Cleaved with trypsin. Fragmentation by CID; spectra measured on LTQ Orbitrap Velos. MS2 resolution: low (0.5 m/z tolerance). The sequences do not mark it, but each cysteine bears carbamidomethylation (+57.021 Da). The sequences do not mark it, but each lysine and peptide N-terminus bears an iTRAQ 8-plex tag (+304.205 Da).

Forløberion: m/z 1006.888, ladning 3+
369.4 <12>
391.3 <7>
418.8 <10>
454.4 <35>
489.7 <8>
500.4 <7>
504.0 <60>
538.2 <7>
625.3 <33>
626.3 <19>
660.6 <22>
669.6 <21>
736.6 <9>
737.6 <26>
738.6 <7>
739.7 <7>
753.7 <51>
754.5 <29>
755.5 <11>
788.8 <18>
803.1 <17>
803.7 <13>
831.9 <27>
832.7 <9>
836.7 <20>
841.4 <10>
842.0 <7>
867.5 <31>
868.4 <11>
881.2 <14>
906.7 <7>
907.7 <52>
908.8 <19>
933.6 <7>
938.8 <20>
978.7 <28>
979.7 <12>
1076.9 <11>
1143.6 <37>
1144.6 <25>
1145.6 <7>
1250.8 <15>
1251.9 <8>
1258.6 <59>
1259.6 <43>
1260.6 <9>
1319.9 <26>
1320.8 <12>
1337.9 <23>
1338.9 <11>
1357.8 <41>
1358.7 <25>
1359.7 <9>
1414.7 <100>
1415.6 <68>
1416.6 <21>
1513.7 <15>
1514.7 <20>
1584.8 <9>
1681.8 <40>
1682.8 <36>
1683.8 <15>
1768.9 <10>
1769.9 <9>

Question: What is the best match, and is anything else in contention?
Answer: KVAVPFSPAVGVDFELESFSER
Match probability: 99%

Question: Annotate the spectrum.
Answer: 1414.7 is y12, 1415.6 is y12 iso1, 504.0 is b4²⁺, 1258.6 is y10, 907.7 is b3, 753.7 is b9²⁺, 1259.6 is y10 iso1, 1357.8 is y11, 1681.8 is y15, 1143.6 is y9, 1682.8 is y15 iso1, 454.4 is b3²⁺, 625.3 is y5, 867.5 is y7, 754.5 is y6, 831.9 is b11²⁺, 1319.9 is b7-H2O, 737.6 is b1, 1358.7 is y11 iso1, 1144.6 is y9 iso1, 1337.9 is b7, 669.6 is b7²⁺, 836.7 is b2, 938.8 is b13²⁺, 908.8 is b3 iso1, 803.1 is b10²⁺, 1250.8 is b6, 1513.7 is y13, 881.2 is b12²⁺, 1320.8 is b7-H2O iso1, 369.4 is b1²⁺, 1076.9 is b15²⁺, 755.5 is y6 iso1, 1338.9 is b7 iso1, 868.4 is y7 iso1, 418.8 is b2²⁺, 1768.9 is y16, 841.4 is y15²⁺, 1584.8 is y14, 1769.9 is y16 iso1, 1251.9 is b6 iso1, 538.2 is y4, 391.3 is y3, 738.6 is b1 iso1

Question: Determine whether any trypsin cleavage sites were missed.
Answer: missed=1; after K1.